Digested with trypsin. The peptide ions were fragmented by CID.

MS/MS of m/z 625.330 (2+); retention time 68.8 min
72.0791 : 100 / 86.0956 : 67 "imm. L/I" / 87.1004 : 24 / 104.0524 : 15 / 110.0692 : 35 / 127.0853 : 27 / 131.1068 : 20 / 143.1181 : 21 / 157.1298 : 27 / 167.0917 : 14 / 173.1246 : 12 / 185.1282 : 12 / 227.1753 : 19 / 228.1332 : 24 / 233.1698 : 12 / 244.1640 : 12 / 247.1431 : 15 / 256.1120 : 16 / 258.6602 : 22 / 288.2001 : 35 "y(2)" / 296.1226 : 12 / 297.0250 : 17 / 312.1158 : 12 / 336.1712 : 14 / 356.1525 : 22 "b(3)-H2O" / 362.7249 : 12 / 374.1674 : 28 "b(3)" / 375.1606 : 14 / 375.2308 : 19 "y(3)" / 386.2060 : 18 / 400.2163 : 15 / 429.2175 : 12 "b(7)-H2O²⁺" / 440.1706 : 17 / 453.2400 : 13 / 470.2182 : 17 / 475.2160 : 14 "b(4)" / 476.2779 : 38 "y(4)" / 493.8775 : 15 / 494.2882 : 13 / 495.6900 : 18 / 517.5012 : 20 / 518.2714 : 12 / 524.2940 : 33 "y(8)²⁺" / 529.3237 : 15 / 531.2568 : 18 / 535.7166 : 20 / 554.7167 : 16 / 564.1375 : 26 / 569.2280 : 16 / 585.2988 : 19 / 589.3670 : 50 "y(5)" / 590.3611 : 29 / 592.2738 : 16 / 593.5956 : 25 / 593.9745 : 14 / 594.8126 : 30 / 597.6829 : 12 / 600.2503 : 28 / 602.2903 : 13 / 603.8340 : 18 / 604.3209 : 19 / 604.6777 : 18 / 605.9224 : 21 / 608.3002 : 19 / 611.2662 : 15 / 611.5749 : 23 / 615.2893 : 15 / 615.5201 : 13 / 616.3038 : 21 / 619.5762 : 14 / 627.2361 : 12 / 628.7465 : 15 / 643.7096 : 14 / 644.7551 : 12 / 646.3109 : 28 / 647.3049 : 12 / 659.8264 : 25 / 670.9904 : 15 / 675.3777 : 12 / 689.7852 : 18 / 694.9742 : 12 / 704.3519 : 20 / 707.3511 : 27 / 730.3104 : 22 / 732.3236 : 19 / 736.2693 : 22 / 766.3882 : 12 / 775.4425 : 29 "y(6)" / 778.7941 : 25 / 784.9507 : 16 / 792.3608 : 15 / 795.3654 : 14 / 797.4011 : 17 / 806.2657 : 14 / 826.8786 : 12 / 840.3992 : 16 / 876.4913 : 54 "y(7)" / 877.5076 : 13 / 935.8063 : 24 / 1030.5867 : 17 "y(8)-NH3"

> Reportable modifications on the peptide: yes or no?
Yes, this peptide carries carbamylation on K3.

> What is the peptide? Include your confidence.
DSK[Carbamyl]TWLTSLR
Reliability: probable